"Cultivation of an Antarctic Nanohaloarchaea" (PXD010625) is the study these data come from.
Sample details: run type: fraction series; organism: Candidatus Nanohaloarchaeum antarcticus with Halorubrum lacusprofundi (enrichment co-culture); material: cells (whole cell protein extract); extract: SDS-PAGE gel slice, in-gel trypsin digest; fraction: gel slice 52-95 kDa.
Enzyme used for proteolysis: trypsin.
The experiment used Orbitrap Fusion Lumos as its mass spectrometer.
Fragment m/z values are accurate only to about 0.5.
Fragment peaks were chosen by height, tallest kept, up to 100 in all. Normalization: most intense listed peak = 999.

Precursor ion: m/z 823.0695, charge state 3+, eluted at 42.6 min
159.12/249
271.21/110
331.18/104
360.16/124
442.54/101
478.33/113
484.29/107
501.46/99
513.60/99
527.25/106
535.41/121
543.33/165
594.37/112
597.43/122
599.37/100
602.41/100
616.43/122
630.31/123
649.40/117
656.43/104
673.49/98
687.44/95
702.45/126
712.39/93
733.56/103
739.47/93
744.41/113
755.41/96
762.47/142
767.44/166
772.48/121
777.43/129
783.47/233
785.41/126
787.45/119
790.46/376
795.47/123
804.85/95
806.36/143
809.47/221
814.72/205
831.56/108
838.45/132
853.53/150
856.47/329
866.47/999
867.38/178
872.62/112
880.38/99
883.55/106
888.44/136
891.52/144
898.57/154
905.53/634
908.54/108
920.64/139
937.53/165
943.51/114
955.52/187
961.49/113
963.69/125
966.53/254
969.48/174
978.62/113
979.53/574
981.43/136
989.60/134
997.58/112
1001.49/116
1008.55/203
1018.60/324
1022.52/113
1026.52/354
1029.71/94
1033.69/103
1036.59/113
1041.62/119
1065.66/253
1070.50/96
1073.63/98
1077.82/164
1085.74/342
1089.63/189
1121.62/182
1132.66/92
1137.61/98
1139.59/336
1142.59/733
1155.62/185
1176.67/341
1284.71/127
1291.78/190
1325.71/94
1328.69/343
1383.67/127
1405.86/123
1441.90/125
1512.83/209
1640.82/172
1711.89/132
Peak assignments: 331.18 -> y3 +AIK; 478.33 -> y4 +F; 535.41 -> y5 +G; 649.40 -> y6 +N; 809.47 -> y7 +C[Carbamidomethyl]; 866.47 -> y8 +G; 979.53 -> y9 +L; 1142.59 -> y10 +Y; 1328.69 -> y11 +W; 1441.90 -> y12 +L; 1512.83 -> y13 +A; 806.36 -> y14++ +V; 543.33 -> b6; 755.41 -> b8 +PD; 856.47 -> b9 +T; 955.52 -> b10 +V; 1026.52 -> b11 +A; 1139.59 -> b12 +L; 1325.71 -> b13 +W; 961.49 -> y9-H2O; 905.53 -> y16-H2O++; 838.45 -> b9-H2O; 1008.55 -> b11-H2O; 1121.62 -> b12-H2O; 1640.82 -> b16-H2O; 159.12 -> W immonium; 867.38 -> y8 isotope
Ranking: {"AVADADPDTVALWYLGC[Carbamidomethyl]NGFAIK": "99%"}
Mods: carbamidomethylation on C17